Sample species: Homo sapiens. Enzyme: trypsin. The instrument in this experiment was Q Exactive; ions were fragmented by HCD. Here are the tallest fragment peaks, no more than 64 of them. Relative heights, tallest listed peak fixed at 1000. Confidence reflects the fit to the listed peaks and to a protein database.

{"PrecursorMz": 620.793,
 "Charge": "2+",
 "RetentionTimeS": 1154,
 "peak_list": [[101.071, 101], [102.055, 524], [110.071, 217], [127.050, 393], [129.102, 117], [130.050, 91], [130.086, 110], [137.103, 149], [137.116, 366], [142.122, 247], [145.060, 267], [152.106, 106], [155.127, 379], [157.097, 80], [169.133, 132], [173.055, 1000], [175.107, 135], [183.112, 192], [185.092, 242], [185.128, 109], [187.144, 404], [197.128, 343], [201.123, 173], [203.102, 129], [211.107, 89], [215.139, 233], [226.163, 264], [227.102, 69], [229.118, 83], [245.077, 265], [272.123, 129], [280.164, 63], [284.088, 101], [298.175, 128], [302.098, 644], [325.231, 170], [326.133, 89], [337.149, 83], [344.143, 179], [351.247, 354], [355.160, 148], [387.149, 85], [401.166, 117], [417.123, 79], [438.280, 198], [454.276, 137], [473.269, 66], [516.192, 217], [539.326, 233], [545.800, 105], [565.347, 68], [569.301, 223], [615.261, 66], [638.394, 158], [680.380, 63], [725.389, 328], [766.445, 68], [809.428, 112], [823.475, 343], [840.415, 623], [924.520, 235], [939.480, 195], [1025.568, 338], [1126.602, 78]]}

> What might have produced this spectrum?
GDEVDGVDEVAK(+8.01) (prob. 99%)

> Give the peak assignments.
155.127 is y1 +K(+8.01) | 226.163 is y2 +A | 325.231 is y3 +V | 454.276 is y4 +E | 569.301 is y5 +D | 725.389 is y7 +GV | 840.415 is y8 +D | 939.480 is y9 +V | 173.055 is b2 +GD | 302.098 is b3 +E | 401.166 is b4 +V | 516.192 is b5 +D | 137.116 is y1-18 | 284.088 is b3-18 | 145.060 is a2 | 272.123 is int. VDG | 326.133 is int. DEV-18 | 344.143 is int. DEV | 387.149 is int. DGVD | 102.055 is imm. E